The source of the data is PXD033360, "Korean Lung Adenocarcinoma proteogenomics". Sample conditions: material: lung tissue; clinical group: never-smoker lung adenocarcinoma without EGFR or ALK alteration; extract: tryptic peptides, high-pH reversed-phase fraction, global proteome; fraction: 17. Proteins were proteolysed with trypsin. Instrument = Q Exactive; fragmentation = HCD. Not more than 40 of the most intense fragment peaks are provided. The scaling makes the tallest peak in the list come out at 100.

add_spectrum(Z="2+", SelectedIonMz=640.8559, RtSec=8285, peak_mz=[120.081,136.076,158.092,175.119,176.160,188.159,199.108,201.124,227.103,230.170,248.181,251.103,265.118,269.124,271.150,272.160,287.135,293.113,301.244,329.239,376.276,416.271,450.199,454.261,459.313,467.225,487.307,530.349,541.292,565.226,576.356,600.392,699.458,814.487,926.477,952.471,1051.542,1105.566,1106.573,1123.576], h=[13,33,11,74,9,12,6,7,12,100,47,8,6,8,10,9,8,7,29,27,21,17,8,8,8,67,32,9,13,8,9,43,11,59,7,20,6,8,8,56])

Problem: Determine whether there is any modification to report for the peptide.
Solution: Yes: a TMT 6/10/11-plex tag on the N-terminus.

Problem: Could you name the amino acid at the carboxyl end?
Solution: R (arginine).

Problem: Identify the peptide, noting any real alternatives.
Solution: (tmt)-VSALVDYER
Conf.: firm, 99%

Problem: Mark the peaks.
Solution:
* 175.119 = y1+
* 467.225 = y3+
* 952.471 = y8+
* 329.239 = b1+
* 416.271 = b2+
* 487.307 = b3+
* 600.392 = b4+
* 699.458 = b5+
* 814.487 = b6+
* 158.092 = y1-NH3+
* 287.135 = y2-NH3+
* 450.199 = y3-NH3+
* 565.226 = y4-NH3+
* 301.244 = a1+
* 459.313 = a3+
* 265.118 = int(YE-CO)
* 272.160 = int(SAL)
* 293.113 = int(YE)
* 136.076 = immonium Y
* 230.170 = tag ion

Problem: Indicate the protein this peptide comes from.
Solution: Cadherin-related family member 2 (CDHR2, Q9BYE9), residues 435 to 443.